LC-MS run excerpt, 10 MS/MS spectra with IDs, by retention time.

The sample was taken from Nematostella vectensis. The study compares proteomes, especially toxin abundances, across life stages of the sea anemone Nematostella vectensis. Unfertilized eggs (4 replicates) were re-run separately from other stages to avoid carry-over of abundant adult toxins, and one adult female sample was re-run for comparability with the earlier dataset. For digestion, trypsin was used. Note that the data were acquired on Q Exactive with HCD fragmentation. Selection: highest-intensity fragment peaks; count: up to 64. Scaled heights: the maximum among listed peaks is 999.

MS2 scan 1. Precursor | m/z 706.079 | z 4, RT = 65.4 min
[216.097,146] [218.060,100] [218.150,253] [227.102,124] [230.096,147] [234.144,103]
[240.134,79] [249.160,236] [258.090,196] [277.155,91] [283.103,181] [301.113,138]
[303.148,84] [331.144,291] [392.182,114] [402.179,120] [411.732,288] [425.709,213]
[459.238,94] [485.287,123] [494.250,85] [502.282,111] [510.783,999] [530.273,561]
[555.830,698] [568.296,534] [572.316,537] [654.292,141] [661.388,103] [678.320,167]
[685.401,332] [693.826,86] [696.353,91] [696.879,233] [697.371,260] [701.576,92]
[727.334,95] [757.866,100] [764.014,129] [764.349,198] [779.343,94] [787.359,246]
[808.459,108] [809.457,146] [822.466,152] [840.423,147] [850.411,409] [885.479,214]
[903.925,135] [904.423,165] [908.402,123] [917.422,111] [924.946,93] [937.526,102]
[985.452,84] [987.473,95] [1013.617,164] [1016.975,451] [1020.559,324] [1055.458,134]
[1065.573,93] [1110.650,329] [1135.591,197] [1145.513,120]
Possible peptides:
- KC[+57.0215]GIAPC[+57.0215]PEYEKLNGDHPVC[+57.0215]FEAK with an M+2 precursor [very likely]
Theoretical neutral mass: 2818.2877 Da
Intensity explained: 33%
Bond coverage: 10 of 23
Species: Nematostella vectensis
Observed mass: 2820.287 Da (M+2 peak)
Matched peaks:
y2+ 218.150
internal-C[+57.0215]GI 331.144
internal-C[+57.0215]GIA 402.179
y7++ 425.709
b4+ 459.238
a5+ 502.282
b5+ 530.273
y5+ 654.292
y17+++ 678.320
y12++ 693.826
y13++ 757.866
y19+++ 764.014
y19+++ M+1 764.349
b7+ 787.359
y7+ 850.411
y15++ 903.925
y15++ M+1 904.423
b16-NH3++ 908.402
b17++ 985.452
y8+ 987.473
y17++ 1016.975
y19++ 1145.513

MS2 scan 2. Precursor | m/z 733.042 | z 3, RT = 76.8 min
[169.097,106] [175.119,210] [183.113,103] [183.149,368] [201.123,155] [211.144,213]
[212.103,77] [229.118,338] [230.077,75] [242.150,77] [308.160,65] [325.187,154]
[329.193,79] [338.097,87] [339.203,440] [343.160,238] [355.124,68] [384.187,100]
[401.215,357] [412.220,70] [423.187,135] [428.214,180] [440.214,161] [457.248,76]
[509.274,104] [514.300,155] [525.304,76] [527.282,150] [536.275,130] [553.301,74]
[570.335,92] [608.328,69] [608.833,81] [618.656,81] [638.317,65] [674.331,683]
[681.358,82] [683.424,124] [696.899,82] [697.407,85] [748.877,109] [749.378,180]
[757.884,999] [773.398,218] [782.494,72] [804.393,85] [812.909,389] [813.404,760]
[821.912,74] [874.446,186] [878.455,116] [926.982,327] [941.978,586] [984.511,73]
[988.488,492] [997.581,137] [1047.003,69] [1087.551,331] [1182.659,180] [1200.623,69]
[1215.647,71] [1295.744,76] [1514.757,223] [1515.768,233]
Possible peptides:
- LDNPIQPSDKVNTVC[+57.0215]LPER with an M+2 precursor [near certain]
Theoretical neutral mass: 2194.1052 Da
Intensity explained: 79%
Bond coverage: 14 of 18
Species: Nematostella vectensis
Observed mass: 2196.104 Da (M+2 peak)
Matched peaks:
y1+ 175.119
internal-PI-CO 183.149
a2+ 201.123
internal-PI 211.144
internal-NP 212.103
b2+ 229.118
internal-DN 230.077
internal-IQ 242.150
internal-NPI 325.187
internal-PIQ 339.203
b3+ 343.160
y3-NH3+ 384.187
y3+ 401.215
a4+ 412.220
b4-NH3+ 423.187
internal-PSDK 428.214
b4+ 440.214
y4+ 514.300
a5+ 525.304
internal-PSDKV 527.282
b5-NH3+ 536.275
b5+ 553.301
y10++ 608.328
y10++ M+1 608.833
internal-PIQPSD 638.317
y5+ 674.331
b6+ 681.358
y13-H2O++ 748.877
y13-NH3++ 749.378
y13++ 757.884
y6+ 773.398
y14-H2O++ 812.909
y14-NH3++ 813.404
y14++ 821.912
y7+ 874.446
y15++ 878.455
y16++ 926.982
y8+ 988.488
y9+ 1087.551
y10+ 1215.647
y13+ 1514.757
y13+ M+1 1515.768

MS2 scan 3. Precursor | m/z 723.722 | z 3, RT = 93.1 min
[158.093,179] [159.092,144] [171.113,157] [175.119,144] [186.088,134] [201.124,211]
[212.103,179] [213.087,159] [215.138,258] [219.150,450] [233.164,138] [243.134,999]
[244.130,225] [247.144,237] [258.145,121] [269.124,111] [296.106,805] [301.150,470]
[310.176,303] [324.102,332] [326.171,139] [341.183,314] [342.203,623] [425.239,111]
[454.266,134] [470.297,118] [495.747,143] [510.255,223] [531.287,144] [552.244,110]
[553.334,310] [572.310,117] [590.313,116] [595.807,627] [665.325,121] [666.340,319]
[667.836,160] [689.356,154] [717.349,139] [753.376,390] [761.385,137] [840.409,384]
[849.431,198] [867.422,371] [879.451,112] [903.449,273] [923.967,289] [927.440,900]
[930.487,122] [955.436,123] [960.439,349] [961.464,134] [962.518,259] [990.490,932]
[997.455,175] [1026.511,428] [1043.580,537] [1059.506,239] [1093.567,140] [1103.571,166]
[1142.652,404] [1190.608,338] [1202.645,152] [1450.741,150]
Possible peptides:
- VFETLKPDLVVSSSGVAEYK with an M+1 precursor [near certain]
Theoretical neutral mass: 2167.1413 Da
Intensity explained: 34%
Bond coverage: 12 of 19
Species: Nematostella vectensis
Observed mass: 2168.144 Da (M+1 peak)
Matched peaks:
a2+ 219.150
internal-SGV 244.130
b2+ 247.144
y2+ 310.176
internal-PDL 326.171
internal-KPD 341.183
internal-PDLV 425.239
internal-LKPD 454.266
y4+ 510.255
b5-H2O+ 572.310
b5+ 590.313
y6+ 666.340
y7+ 753.376
y8+ 840.409
y9+ 927.440
b8+ 930.487
y10+ 1026.511
b9+ 1043.580
b10+ 1142.652
y14+ 1450.741

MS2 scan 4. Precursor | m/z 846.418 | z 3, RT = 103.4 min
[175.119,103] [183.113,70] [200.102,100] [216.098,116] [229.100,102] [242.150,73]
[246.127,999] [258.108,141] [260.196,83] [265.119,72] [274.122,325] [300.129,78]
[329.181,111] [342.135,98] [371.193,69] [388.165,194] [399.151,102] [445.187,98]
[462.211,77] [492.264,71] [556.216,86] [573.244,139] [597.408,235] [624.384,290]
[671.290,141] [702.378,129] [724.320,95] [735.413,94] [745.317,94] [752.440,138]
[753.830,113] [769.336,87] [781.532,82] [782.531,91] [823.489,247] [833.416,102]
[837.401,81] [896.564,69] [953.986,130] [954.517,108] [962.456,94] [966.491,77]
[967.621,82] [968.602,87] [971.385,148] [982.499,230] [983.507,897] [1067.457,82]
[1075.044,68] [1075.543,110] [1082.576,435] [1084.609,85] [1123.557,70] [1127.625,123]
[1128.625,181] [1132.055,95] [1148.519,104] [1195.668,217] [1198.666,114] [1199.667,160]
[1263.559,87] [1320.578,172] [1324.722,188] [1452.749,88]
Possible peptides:
- C[+57.0215]LNGQGPEDLQELVC[+57.0215]AQGGHLLK with an M+1 precursor [near certain]
Theoretical neutral mass: 2535.2210 Da
Intensity explained: 64%
Bond coverage: 15 of 22
Species: Nematostella vectensis
Observed mass: 2536.232 Da (M+1 peak)
Matched peaks:
internal-AQ 200.102
internal-LQ 242.150
a2+ 246.127
internal-QE 258.108
y2+ 260.196
b2+ 274.122
internal-NGQ 300.129
internal-LQE 371.193
b3+ 388.165
internal-GPED 399.151
b4+ 445.187
y9++ 492.264
b5-NH3+ 556.216
b5+ 573.244
y6+ 624.384
y7-NH3+ 735.413
y7+ 752.440
y8+ 823.489
y17++ 953.986
y9-NH3+ 966.491
b9+ 971.385
y18++ 982.499
y9+ 983.507
b10-NH3+ 1067.457
y20++ 1075.044
y20++ M+1 1075.543
y10+ 1082.576
y21-NH3++ 1123.557
y21++ 1132.055
y11+ 1195.668
y12+ 1324.722
y13+ 1452.749

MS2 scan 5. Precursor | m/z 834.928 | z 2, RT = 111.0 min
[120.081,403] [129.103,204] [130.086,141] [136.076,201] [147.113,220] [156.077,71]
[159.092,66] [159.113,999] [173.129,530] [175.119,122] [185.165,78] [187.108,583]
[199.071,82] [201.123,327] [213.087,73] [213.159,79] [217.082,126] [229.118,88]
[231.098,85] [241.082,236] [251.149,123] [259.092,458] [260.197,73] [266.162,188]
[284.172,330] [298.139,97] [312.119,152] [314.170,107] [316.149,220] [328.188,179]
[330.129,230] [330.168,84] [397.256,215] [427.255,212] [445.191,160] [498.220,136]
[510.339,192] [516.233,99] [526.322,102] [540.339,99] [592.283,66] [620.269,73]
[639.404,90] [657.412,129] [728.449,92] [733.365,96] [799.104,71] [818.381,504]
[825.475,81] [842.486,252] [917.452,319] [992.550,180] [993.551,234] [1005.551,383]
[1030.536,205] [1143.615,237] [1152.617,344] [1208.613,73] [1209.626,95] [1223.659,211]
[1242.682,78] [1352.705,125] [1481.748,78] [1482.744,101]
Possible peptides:
- SVEEAFYNAFLLHK with an M+1 precursor [near certain]
Theoretical neutral mass: 1666.8355 Da
Intensity explained: 64%
Bond coverage: 12 of 13
Species: Nematostella vectensis
Observed mass: 1667.841 Da (M+1 peak)
Matched peaks:
immonium F 120.081
y1-H2O+ 129.103
y1-NH3+ 130.086
immonium Y 136.076
y1+ 147.113
a2+ 159.113
b2+ 187.108
internal-VE-CO 201.123
internal-VE 229.118
internal-EE-CO 231.098
internal-EE-H2O 241.082
internal-LH 251.149
internal-EE 259.092
y2-H2O+ 266.162
y2+ 284.172
b3-H2O+ 298.139
internal-EEA-H2O 312.119
b3+ 316.149
internal-EEA 330.129
y3+ 397.256
b4+ 445.191
b5-H2O+ 498.220
y4+ 510.339
b5+ 516.233
y5+ 657.412
y6+ 728.449
y7-NH3+ 825.475
y7+ 842.486
y8+ 1005.551
y9+ 1152.617
y10+ 1223.659
y11+ 1352.705
y12+ 1481.748
y12+ M+1 1482.744

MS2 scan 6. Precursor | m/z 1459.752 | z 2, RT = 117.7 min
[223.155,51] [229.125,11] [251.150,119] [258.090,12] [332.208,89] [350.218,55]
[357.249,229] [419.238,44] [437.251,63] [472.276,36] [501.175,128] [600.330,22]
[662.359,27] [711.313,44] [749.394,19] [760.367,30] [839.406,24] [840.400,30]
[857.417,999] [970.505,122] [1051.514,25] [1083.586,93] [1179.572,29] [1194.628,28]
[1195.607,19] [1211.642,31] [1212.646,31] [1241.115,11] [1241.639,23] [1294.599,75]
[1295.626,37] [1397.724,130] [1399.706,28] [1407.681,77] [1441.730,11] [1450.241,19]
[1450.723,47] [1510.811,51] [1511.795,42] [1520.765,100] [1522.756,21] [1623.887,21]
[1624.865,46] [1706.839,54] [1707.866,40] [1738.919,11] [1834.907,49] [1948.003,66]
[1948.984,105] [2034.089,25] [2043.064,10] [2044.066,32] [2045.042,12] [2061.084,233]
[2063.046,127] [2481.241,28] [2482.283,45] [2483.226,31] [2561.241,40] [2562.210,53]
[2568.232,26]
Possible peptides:
- HLVSPQSSSQQDIIWQLIPC[+57.0215]QDPLK with an M+1 precursor [near certain]
Theoretical neutral mass: 2916.4804 Da
Intensity explained: 82%
Bond coverage: 18 of 24
Species: Nematostella vectensis
Observed mass: 2917.489 Da (M+1 peak)
Matched peaks:
a2+ 223.155
b2+ 251.150
internal-PC[+57.0215] 258.090
b3-H2O+ 332.208
b3+ 350.218
y3+ 357.249
b4-H2O+ 419.238
b4+ 437.251
y4+ 472.276
internal-PC[+57.0215]QD 501.175
y5+ 600.330
b6+ 662.359
internal-PC[+57.0215]QDPL 711.313
b7+ 749.394
y6+ 760.367
y7-H2O+ 839.406
y7+ 857.417
y8+ 970.505
b10+ 1051.514
y9+ 1083.586
b11+ 1179.572
y10-NH3+ 1194.628
y10+ 1211.642
y10+ M+1 1212.646
y21++ 1241.115
b12+ 1294.599
y11+ 1397.724
b13+ 1407.681
precursor-H2O++ 1450.241
precursor-NH3++ 1450.723
y12+ 1510.811
b14+ 1520.765
y13+ 1623.887
b15+ 1706.839
y14+ 1738.919
b16+ 1834.907
b17+ 1948.003
b18-H2O+ 2043.064
b18-H2O+ M+1 2044.066
b18+ 2061.084
y21+ 2481.241
b22+ 2561.241

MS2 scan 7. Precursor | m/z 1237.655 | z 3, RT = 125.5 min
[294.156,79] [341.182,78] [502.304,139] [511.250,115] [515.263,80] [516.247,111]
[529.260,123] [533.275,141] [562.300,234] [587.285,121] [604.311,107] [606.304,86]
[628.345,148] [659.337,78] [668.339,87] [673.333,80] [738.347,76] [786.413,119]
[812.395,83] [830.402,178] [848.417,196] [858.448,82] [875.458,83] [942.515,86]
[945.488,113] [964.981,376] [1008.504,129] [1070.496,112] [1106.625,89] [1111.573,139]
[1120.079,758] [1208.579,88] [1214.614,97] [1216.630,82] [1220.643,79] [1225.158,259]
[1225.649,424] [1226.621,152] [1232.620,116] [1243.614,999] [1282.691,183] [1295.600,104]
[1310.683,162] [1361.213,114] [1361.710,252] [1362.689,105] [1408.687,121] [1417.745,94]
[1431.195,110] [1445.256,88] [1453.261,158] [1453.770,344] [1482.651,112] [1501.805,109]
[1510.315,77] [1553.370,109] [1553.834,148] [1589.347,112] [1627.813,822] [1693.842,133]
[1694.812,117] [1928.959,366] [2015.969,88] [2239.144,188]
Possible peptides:
- SFANLASIALTGNPIPGNSPVADKDLTSENVINQIK with an M+2 precursor [very likely]
- SFANLASIALTGN[+0.9840]PIPGNSPVADKDLTSENVINQIK with an M+1 precursor [long shot]
Theoretical neutral mass: 3707.9370 Da
Intensity explained: 49%
Bond coverage: 12 of 35
Species: Nematostella vectensis
Observed mass: 3709.943 Da (M+2 peak)
Matched peaks, taking the likeliest candidate:
y4+ 502.304
b5-H2O+ 515.263
b5-NH3+ 516.247
b5+ 533.275
b6-NH3+ 587.285
b6+ 604.311
b7-H2O+ 673.333
b8-H2O+ 786.413
b9-NH3+ 858.448
b9+ 875.458
y17++ 942.515
y21-NH3++ 1111.573
y21++ 1120.079
y23-NH3++ 1216.630
y23++ 1225.158
y23++ M+1 1225.649
b13-NH3+ 1243.614
b26++ 1282.691
y25++ 1310.683
y26++ 1361.213
y26++ M+1 1361.710
y27++ 1417.745
y28++ 1453.261
b15-NH3+ 1453.770
y13+ 1501.805
y21+ 2239.144

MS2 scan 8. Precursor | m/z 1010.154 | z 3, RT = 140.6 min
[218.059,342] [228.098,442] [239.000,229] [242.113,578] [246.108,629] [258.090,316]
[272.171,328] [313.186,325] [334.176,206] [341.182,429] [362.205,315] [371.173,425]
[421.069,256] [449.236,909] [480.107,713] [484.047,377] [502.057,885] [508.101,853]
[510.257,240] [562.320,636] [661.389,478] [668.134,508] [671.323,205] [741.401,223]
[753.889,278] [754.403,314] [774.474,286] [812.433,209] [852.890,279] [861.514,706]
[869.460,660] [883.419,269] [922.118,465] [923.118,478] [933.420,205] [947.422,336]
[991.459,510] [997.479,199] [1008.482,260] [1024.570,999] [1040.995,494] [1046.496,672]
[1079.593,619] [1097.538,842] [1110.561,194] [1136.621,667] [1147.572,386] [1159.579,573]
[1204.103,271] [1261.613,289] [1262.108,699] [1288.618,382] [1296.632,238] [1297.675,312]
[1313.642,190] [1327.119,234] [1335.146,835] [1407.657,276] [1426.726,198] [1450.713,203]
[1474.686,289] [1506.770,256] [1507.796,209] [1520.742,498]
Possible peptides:
- SGTIFDNVLVTDSVEHAEQFAKETFDK with an M+1 precursor [very likely]
Theoretical neutral mass: 3026.4509 Da
Intensity explained: 24%
Bond coverage: 11 of 26
Species: Nematostella vectensis
Observed mass: 3027.440 Da (M+1 peak)
Matched peaks:
b3-H2O+ 228.098
b3+ 246.108
b4-H2O+ 341.182
y4+ 510.257
y15++ 883.419
y17++ 991.459
y18++ 1040.995
y19++ 1097.538
y21++ 1204.103
y22++ 1261.613
y22++ M+1 1262.108
y11-NH3+ 1296.632
y11+ 1313.642
y23++ 1335.146
y12+ 1450.713

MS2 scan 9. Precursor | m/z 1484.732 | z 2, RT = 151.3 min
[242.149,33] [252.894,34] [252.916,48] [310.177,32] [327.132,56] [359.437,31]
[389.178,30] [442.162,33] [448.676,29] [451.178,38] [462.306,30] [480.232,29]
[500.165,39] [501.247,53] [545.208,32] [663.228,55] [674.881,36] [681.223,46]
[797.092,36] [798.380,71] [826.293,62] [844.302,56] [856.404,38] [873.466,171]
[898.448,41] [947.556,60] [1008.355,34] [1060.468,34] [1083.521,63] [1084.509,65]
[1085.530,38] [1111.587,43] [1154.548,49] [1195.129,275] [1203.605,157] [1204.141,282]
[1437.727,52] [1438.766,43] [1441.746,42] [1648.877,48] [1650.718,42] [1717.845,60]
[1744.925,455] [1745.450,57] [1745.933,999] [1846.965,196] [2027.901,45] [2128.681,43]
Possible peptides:
- ATDDDYYYLTPPLGLLAGEVSAGC[+57.0215]LYK with an M+3 precursor [very likely]
Theoretical neutral mass: 2964.4103 Da
Intensity explained: 47%
Bond coverage: 8 of 26
Species: Nematostella vectensis
Observed mass: 2967.449 Da (M+3 peak)
Matched peaks:
internal-LAG 242.149
y2+ 310.177
internal-DYY 442.162
b5-H2O+ 500.165
b6-H2O+ 663.228
b6+ 681.223
y7+ 798.380
b7-H2O+ 826.293
b7+ 844.302
y10+ 1083.521
y11+ 1154.548
y14+ 1437.727
y17+ 1744.925
y17+ M+1 1745.933

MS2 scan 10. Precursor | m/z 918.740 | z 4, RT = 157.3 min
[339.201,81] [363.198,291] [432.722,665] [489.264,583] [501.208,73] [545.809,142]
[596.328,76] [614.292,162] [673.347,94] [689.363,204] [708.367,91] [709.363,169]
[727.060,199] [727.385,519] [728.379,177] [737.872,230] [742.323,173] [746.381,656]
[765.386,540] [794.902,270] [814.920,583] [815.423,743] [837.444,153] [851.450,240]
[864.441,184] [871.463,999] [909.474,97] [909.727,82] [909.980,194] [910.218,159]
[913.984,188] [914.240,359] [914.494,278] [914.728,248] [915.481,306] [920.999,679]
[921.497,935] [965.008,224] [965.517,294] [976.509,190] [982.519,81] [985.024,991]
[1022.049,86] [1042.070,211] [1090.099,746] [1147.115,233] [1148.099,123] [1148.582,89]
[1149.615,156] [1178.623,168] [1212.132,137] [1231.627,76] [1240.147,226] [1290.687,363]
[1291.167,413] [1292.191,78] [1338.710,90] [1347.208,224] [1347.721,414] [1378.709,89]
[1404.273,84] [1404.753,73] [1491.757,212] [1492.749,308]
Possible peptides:
- HSFEIIHLLTGENPLQVLVNAIINSGPREDSTR with an M+2 precursor [near certain]
Theoretical neutral mass: 3668.9275 Da
Intensity explained: 80%
Bond coverage: 17 of 32
Species: Nematostella vectensis
Observed mass: 3670.931 Da (M+2 peak)
Matched peaks:
internal-PLQ 339.201
y3+ 363.198
b7++ 432.722
b8++ 489.264
b4+ 501.208
b9++ 545.809
b10++ 596.328
b5+ 614.292
b12++ 689.363
y13++ 708.367
b6-H2O+ 709.363
y20+++ 727.060
b6+ 727.385
b13-NH3++ 737.872
b13++ 746.381
y14++ 765.386
b14++ 794.902
y15++ 814.920
y15++ M+1 815.423
b15++ 851.450
b7+ 864.441
y16++ 871.463
precursor-NH3++++ 913.984
precursor-NH3++++ M+1 914.240
precursor-NH3++++ M+2 914.494
b16++ 915.481
y17++ 920.999
y17++ M+1 921.497
b17++ 965.008
b17++ M+1 965.517
y18-NH3++ 976.509
y18++ 985.024
y20++ 1090.099
y21++ 1147.115
y23++ 1240.147
y24++ 1290.687
y25-NH3++ 1338.710
y25++ 1347.208
b13+ 1491.757
b13+ M+1 1492.749